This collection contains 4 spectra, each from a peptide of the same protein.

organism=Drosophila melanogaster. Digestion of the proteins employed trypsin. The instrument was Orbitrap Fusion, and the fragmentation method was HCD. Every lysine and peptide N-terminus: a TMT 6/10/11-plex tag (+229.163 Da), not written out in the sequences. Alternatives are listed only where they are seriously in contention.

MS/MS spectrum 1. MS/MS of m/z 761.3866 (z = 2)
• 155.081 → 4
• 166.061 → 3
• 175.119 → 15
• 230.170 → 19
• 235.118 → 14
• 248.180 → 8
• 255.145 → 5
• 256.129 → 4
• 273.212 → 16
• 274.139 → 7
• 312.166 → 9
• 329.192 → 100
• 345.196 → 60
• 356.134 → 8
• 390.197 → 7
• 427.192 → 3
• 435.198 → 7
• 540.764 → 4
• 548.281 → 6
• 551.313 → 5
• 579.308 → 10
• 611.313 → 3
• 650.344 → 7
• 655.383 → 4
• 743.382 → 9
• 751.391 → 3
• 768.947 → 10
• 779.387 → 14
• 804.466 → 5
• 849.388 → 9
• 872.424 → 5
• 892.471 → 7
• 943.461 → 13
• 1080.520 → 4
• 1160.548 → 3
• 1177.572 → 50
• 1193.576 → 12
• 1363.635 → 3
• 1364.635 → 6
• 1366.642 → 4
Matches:
1. DPHAELWDGPR [very high, 99%]
Marked peaks: int. GP at 155.081; y1 at 175.119; tag ion at 230.170; int. PH at 235.118; y2-NH3 at 255.145; y3-NH3 at 312.166; y3 at 329.192; b1 at 345.196; b5++ at 390.197; y4-NH3 at 427.192; int. PHAE at 435.198; y9++ at 540.764; int. PHAEL at 548.281; a3 at 551.313; b3 at 579.308; b4 at 650.344; y6 at 743.382; a5 at 751.391; b5 at 779.387; y7 at 872.424; b6 at 892.471; y8 at 943.461; y9 at 1080.520; y10-NH3 at 1160.548; y10 at 1177.572; b8 at 1193.576

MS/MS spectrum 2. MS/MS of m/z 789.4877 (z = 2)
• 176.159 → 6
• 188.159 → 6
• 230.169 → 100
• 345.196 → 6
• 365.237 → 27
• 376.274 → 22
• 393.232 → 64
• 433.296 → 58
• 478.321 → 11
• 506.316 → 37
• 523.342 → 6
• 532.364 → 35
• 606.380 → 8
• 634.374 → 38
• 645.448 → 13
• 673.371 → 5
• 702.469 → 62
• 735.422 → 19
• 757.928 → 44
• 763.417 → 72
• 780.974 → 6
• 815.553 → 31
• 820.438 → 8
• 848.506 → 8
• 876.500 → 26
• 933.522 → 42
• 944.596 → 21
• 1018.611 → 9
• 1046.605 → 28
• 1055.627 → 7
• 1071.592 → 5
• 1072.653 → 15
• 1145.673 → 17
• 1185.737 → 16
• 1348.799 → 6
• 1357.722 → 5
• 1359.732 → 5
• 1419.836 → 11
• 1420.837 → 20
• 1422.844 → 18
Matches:
1. YLQEIGLVGK [very high, 99%]
Marked peaks: tag ion at 230.169; a1 at 365.237; y1 at 376.274; b1 at 393.232; y2 at 433.296; a2 at 478.321; b2 at 506.316; y3 at 532.364; a3 at 606.380; b3 at 634.374; y4 at 645.448; y5 at 702.469; a4 at 735.422; b4 at 763.417; p-NH3++ at 780.974; y6 at 815.553; a5 at 848.506; b5 at 876.500; b6 at 933.522; y7 at 944.596; a7 at 1018.611; b7 at 1046.605; y8-NH3 at 1055.627; y8 at 1072.653; b8 at 1145.673; y9 at 1185.737

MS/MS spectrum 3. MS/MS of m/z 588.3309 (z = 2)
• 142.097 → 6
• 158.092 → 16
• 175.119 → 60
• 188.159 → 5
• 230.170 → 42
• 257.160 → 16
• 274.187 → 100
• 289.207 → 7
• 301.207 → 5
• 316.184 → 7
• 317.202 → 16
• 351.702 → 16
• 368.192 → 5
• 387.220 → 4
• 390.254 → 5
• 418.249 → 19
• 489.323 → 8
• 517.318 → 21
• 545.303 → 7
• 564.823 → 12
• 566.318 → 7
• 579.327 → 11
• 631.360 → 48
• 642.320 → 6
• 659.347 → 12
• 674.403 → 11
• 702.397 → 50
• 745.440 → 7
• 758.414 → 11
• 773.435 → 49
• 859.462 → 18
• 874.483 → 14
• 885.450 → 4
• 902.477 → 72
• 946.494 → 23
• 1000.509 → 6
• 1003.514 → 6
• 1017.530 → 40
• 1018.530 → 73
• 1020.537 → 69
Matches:
1. STVNAAEVR [very high, 99%]
Marked peaks: y1-NH3 at 158.092; y1 at 175.119; tag ion at 230.170; y2-NH3 at 257.160; y2 at 274.187; a1 at 289.207; b1 at 317.202; a2 at 390.254; b2 at 418.249; a3 at 489.323; b3 at 517.318; y5 at 545.303; p-H2O++ at 579.327; b4 at 631.360; y6-NH3 at 642.320; y6 at 659.347; a5 at 674.403; b5 at 702.397; a6 at 745.440; y7 at 758.414; b6 at 773.435; y8 at 859.462; a7 at 874.483; b7-NH3 at 885.450; b7 at 902.477

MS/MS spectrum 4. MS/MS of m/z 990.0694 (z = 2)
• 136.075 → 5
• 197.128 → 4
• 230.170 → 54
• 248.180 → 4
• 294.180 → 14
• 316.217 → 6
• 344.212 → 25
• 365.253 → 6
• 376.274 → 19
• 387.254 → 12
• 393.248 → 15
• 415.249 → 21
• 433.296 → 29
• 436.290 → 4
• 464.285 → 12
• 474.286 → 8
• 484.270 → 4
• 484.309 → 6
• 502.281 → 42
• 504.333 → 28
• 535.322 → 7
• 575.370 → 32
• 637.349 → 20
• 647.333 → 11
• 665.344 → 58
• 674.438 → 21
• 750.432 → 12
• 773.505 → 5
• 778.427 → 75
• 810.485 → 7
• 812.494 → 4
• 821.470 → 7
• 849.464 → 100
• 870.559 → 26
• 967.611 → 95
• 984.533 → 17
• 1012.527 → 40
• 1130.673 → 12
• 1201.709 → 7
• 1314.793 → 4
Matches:
1. NASYLAYPPVVAAGK [very high, 99%]
Marked peaks: immonium Y at 136.075; int. PV at 197.128; tag ion at 230.170; int. PPV at 294.180; a1 at 316.217; b1 at 344.212; y1 at 376.274; a2 at 387.254; int. PPVV at 393.248; b2 at 415.249; y2 at 433.296; int. PPVVA at 464.285; a3 at 474.286; b3-H2O at 484.270; y8++ at 484.309; b3 at 502.281; y3 at 504.333; int. PPVVAA at 535.322; y4 at 575.370; a4 at 637.349; b4-H2O at 647.333; b4 at 665.344; y5 at 674.438; a5 at 750.432; y6 at 773.505; b5 at 778.427; a6 at 821.470; b6 at 849.464; y7 at 870.559; y8 at 967.611; a7 at 984.533; b7 at 1012.527; y9 at 1130.673; y10 at 1201.709; y11 at 1314.793

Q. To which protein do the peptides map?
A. GH19483p (Dmel\CG9581, Q9W5W7).

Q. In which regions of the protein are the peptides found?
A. STVNAAEVR (46-54), DPHAELWDGPR (182-192), NASYLAYPPVVAAGK (316-330), YLQEIGLVGK (419-428).

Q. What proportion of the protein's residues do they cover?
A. Sequence coverage: 45/545 residues, 8%.